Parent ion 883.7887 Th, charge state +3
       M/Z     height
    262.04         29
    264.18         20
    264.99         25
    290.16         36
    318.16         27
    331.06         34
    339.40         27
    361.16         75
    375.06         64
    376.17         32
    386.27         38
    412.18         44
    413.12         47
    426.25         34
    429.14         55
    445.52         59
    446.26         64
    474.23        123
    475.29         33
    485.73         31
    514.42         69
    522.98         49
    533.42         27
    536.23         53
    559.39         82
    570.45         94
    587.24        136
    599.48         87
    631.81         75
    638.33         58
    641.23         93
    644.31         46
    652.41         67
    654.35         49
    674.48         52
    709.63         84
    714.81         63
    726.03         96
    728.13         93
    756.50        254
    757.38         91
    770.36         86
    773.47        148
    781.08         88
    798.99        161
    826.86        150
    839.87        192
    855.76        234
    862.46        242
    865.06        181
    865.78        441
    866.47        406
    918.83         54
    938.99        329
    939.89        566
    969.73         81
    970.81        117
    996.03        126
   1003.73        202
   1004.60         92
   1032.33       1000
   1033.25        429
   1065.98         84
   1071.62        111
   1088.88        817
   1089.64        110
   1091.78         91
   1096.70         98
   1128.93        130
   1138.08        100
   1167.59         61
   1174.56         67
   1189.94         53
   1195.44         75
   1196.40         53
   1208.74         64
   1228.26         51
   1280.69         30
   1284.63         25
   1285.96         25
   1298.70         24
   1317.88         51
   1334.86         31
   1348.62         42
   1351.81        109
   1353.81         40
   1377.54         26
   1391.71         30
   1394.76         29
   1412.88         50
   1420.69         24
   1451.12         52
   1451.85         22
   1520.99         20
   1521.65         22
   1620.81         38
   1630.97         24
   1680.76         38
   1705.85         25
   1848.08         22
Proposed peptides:
1. IFNVLGEPVDDLGPVDTGTTSPIHR 90%
Chemical formula: C117H185N31O39
Explained intensity: 37%
Bond coverage: 8 of 24
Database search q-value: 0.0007
Stretches of unproven order: I1-N3, P8-D11, L12-G13, P14-T19, T20-R25
Matched peaks: b3 = 375.06, b4 = 474.23, b4 M+1 = 475.29, a5 = 559.39, b5-NH3 = 570.45, b5 = 587.24, y12²⁺ = 641.23, b6 = 644.31, y14²⁺ = 726.03, b7-NH3 = 756.50, b7-NH3 M+1 = 757.38, b7 = 773.47, y18²⁺ = 938.99, b9 or y9 = 969.73, b19²⁺ = 970.81, y19²⁺ = 1003.73, y20²⁺ = 1032.33, y21²⁺ = 1088.88, y22²⁺ = 1138.08, y12 = 1280.69

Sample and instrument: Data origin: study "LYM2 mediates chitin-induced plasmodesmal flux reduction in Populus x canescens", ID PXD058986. The sample analysed here came from Populus tremula x Populus alba. The study asks whether poplar LYM2 paralogs and PcLYM2-2 splice variants are made as proteins and bind chitin. Leaf protein extracts of soil-grown grey poplar were enriched on chitin magnetic beads, and the pull-downs were separated by SDS-PAGE, digested in-gel and analysed by LC-MS/MS; there is no control group. Experimental condition: strain: INRA 717-1B4; material: leaf; extract: chitin bead affinity pull-down, SDS-PAGE gel slice in-gel tryptic digest. Proteolysis was carried out with trypsin. Note that the instrument was LTQ Orbitrap Velos. MS2 resolution: low (0.5 m/z tolerance).